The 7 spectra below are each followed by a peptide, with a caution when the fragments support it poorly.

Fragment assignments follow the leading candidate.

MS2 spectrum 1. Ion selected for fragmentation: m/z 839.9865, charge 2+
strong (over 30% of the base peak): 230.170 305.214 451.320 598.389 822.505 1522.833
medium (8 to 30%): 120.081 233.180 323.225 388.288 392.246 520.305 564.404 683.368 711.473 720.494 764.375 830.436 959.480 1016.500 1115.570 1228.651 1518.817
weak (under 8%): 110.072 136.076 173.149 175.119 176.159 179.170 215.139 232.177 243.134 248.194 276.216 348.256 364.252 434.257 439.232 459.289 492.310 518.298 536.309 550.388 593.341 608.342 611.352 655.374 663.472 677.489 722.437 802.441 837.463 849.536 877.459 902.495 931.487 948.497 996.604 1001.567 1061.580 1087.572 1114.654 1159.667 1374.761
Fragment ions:
120.081: immonium F
136.076: immonium Y
305.214: intact tag
364.252: a(1)
392.246: b(1)
451.320: y(1)
492.310: a(2)
520.305: b(2)
564.404: y(2)
655.374: a(3)
663.472: y(3)
683.368: b(3)
720.494: y(4)
802.441: a(4)
830.436: b(4)
849.536: y(5)
931.487: a(5)
959.480: b(5)
996.604: y(6)
1016.500: b(6)
1087.572: a(7)
1115.570: b(7)
1159.667: y(7)
1228.651: b(8)
Best candidate: [TMTpro]-SQYFEGVLK[TMTpro]
Chance of being right: 99%
Could also be: -
Precursor mass error: -0.2 ppm | Protein: 5'-AMP-activated protein kinase subunit gamma-1 (PRKAG1, A0A9F5IP72) | Position in protein: 299-307 | Protein's organism: Python bivittatus

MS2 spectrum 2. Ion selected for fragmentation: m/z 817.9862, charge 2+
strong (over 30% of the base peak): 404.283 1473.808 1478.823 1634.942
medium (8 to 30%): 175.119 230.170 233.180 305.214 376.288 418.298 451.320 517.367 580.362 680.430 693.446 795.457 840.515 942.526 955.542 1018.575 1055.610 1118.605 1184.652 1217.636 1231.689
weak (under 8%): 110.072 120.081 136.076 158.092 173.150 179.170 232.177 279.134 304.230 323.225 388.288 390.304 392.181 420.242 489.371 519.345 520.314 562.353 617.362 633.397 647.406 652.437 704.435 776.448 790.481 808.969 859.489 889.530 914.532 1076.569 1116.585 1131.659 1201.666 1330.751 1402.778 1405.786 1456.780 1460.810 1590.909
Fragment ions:
120.081: immonium F
136.076: immonium Y
305.214: intact tag
376.288: a(1)
392.181: internal IYD
404.283: b(1)
451.320: y(1)
489.371: a(2)
517.367: b(2)
562.353: y(2)-H2O
580.362: y(2)
652.437: a(3)
680.430: b(3)
693.446: y(3)
795.457: b(4)
840.515: y(4)
914.532: a(5)
942.526: b(5)
955.542: y(5)
1055.610: b(6)
1118.605: y(6)
1184.652: b(7)
1231.689: y(7)
Best candidate: [TMTpro]-VIYDFIEK[TMTpro]
Chance of being right: 99%
Could also be: -
Precursor mass error: +0.1 ppm | Protein: Actin nucleation-promoting factor WASL (WASL, A0A9F2KUS1) | Position in protein: 214-221 | Protein's organism: Python bivittatus

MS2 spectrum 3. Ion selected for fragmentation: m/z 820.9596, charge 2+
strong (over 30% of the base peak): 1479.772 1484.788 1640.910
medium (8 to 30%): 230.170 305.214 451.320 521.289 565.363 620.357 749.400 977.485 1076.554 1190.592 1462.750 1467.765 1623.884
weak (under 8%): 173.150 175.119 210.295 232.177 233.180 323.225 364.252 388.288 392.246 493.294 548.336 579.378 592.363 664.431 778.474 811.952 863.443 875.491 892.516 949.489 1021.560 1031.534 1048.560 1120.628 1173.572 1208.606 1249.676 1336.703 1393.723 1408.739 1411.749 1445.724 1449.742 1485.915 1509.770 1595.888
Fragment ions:
305.214: intact tag
364.252: a(1)
392.246: b(1)
451.320: y(1)
493.294: a(2)
521.289: b(2)
548.336: y(2)-NH3
565.363: y(2)
592.363: a(3)
620.357: b(3)
664.431: y(3)
749.400: b(4)
778.474: y(4)
811.952: p-H2O^2
863.443: b(5)
875.491: y(5)-NH3
892.516: y(5)
949.489: a(6)
977.485: b(6)
1021.560: y(6)
1048.560: a(7)
1076.554: b(7)
1120.628: y(7)
1173.572: b(8)-NH3
1190.592: b(8)
1249.676: y(8)
1640.910: p
Best candidate: [TMTpro]-SEVENNVNK[TMTpro]
Chance of being right: 99%
Could also be: -
Precursor mass error: +1.2 ppm | Protein: Inactive dual specificity phosphatase 27 (DUSP27, A0A9F3W1S3) | Position in protein: 929-937 | Protein's organism: Python bivittatus

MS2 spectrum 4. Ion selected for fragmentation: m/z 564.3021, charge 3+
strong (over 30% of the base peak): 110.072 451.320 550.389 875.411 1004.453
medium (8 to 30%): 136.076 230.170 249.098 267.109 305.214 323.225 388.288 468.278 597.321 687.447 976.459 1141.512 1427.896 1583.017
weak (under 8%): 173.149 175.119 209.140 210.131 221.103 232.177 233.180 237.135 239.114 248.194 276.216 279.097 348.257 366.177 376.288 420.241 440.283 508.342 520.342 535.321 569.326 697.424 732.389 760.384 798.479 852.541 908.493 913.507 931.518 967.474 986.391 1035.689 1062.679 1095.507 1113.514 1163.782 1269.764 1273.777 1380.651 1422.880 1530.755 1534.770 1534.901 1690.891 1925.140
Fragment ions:
110.072: immonium H
136.076: immonium Y
209.140: internal HV-CO
237.135: internal HV
239.114: internal EH-CO
249.098: internal EH-H2O
267.109: internal EH
279.097: internal YD
305.214: intact tag
366.177: internal EHV
440.283: a(1)
451.320: y(1)
468.278: b(1)
550.389: y(2)
569.326: a(2)
597.321: b(2)
687.447: y(3)
732.389: a(3)
760.384: b(3)
798.479: y(4)-H2O
875.411: b(4)
913.507: y(5)-H2O
931.518: y(5)
976.459: a(5)
1004.453: b(5)
1113.514: a(6)
1141.512: b(6)
1690.891: p
Best candidate: [TMTpro]-YEYDEHVK[TMTpro]
Chance of being right: 99%
Could also be: -
Precursor mass error: -0.9 ppm | Protein: Ubiquitin carboxyl-terminal hydrolase (USP5, A0A9F2KTG9) | Position in protein: 113-120 | Protein's organism: Python bivittatus

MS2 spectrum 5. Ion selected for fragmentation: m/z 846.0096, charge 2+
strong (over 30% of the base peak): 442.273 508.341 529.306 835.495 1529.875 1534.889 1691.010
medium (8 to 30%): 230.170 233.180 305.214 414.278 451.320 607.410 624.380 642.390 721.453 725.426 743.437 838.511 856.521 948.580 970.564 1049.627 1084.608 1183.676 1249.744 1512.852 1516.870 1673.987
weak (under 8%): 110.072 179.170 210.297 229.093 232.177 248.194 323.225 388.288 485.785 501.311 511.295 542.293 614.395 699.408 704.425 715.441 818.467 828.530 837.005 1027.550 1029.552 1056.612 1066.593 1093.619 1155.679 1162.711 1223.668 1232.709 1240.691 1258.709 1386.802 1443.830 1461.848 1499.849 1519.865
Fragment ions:
110.072: immonium H
229.093: internal NN
305.214: intact tag
414.278: a(1)
442.273: b(1)
451.320: y(1)
485.785: b(6)^2
501.311: a(2)
508.341: y(2)
511.295: b(2)-H2O
529.306: b(2)
607.410: y(3)
614.395: a(3)
624.380: b(3)-H2O
642.390: b(3)
704.425: y(4)-NH3
715.441: a(4)
721.453: y(4)
725.426: b(4)-H2O
743.437: b(4)
818.467: y(5)-NH3
828.530: a(5)
835.495: y(5)
837.005: p-H2O^2
838.511: b(5)-H2O
856.521: b(5)
948.580: y(6)
970.564: b(6)
1049.627: y(7)
1056.612: a(7)
1066.593: b(7)-H2O
1084.608: b(7)
1155.679: a(8)
1162.711: y(8)
1183.676: b(8)
1223.668: b(9)-NH3
1232.709: y(9)-NH3
1240.691: b(9)
1249.744: y(9)
1691.010: p
Best candidate: [TMTpro]-HSLTINNVGK[TMTpro]
Chance of being right: 99%
Could also be: -
Precursor mass error: +1.4 ppm | Protein: Myosin-binding protein C, cardiac-type-like (LOC103067958, A0A9F2R9T7) | Position in protein: 64-73 | Protein's organism: Python bivittatus

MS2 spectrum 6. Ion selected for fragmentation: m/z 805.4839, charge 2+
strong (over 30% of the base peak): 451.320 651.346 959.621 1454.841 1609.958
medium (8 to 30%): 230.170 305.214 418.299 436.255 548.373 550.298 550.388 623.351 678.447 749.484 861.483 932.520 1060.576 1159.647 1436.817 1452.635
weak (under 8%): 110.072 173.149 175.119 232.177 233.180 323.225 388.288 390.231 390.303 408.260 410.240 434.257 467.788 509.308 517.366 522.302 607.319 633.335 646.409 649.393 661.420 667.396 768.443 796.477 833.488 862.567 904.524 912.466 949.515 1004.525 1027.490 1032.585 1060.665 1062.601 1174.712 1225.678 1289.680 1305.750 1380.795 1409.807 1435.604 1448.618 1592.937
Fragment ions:
305.214: intact tag
390.303: a(1)
418.299: b(1)
451.320: y(1)
517.366: b(2)
548.373: y(2)
646.409: b(3)
796.477: p-H2O^2
949.515: b(6)
1062.601: b(7)
1159.647: b(8)
1609.958: p
Best candidate: [TMTpro]-IVESSELPK[TMTpro]
Chance of being right: 80%
Could also be: -

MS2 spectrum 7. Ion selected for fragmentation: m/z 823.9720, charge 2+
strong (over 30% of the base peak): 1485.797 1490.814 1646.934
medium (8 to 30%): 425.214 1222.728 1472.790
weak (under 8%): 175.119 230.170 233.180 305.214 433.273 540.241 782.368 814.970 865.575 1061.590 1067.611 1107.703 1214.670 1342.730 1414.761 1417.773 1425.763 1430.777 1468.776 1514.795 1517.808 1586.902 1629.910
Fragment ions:
175.119: y(1)
305.214: intact tag
425.214: y(3)
433.273: b(1)
540.241: y(4)
782.368: y(6)
814.970: p-H2O^2
865.575: b(2)
1107.703: b(4)
1214.670: y(7)
1222.728: b(5)
1646.934: p
Best candidate: [TMTpro]-QK[TMTpro]LEDSYR
Chance of being right: 90%
Could also be: -
Precursor mass error: +0.6 ppm | Protein: Spectrin alpha chain, non-erythrocytic 1 (SPTAN1, A0A9F2WB58) | Position in protein: 50-57 | Protein's organism: Python bivittatus

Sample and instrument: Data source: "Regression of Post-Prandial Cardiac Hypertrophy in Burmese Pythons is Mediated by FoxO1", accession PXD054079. The biological material was derived from Python bivittatus. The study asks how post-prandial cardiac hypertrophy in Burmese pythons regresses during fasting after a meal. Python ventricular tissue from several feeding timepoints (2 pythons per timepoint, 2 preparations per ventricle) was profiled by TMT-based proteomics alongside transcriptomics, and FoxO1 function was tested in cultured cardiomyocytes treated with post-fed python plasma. Digestion enzyme: trypsin. Instrument: Q Exactive HF-X. Note that fragments of known charge are reported as if singly charged.